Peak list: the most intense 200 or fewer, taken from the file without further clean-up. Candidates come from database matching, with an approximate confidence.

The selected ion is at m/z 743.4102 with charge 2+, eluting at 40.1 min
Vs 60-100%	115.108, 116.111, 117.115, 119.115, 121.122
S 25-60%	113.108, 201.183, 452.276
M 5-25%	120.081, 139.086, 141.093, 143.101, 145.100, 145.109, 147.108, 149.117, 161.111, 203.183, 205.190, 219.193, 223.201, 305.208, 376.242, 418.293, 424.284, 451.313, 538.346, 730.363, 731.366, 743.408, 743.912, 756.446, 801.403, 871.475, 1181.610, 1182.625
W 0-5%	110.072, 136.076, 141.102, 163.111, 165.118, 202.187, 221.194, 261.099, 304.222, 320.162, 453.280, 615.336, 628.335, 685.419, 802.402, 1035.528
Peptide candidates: {"(itraq8)-FYDAFSK(itraq8)": "99%"}
Elemental formula: C57[13C]14H104N14[15N]2O18; Calculated monoisotopic mass: 1484.8125 Da; Precursor error: -4.5 ppm; Protein: Heat shock protein 90 (HSP90, D9J043); Protein positions: 113-119; Species: Ctenopharyngodon idella; Neutral mass: 1484.806 Da; Order not fixed by the main ion series: none
Interpreted peaks:
reporter ion: 115.108
reporter ion: 117.115
reporter ion: 121.122
reporter ion: 116.111
reporter ion: 119.115
reporter ion: 113.108
b_1: 452.276
b_3: 730.363
precursor^2+: 743.408
precursor^2+ isotope: 743.912
intact tag: 305.208
b_4: 801.403
y_2: 538.346
y_1: 451.313
y_4: 756.446
a_1: 424.284
y_5: 871.475
b_3 isotope: 731.366
b_2: 615.336
b_4 isotope: 802.402
immonium Y: 136.076
b_1 isotope: 453.280
y_3: 685.419

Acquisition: The proteins underwent trypsin digestion. Instrument = Q Exactive.